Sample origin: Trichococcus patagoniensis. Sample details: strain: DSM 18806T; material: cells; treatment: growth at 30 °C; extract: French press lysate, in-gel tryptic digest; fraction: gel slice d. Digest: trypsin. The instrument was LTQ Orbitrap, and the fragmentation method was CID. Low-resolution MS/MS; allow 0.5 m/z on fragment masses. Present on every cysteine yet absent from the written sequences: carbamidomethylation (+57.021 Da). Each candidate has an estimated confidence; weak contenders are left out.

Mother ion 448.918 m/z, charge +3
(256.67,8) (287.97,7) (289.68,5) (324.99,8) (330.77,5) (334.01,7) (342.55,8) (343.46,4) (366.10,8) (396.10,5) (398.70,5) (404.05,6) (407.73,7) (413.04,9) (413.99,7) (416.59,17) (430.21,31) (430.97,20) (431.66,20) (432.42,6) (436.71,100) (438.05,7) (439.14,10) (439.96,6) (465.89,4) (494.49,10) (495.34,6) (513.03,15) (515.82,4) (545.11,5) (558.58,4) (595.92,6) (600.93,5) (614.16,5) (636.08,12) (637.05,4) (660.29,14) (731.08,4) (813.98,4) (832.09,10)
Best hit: EGQVVTADTLIAK
Posterior probability: 99%
Monoisotopic mass: 1343.7296 Da; Matched intensity: 19%; Backbone bonds with an ion: 5 of 12; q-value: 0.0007; Protein: PTS system glucose-specific IIA component (C8U37_105127, A0A2T5IN44); Protein positions: 108-120; Order not shown by the fragments: E1-Q3, T9-K13
Ion assignments: y8++ (416.59), b5 (513.03), y6 (660.29), y8 (832.09), y7++ (366.10), y5 (545.11), b6 (614.16), b4-H2O (396.10), y10++ (515.82)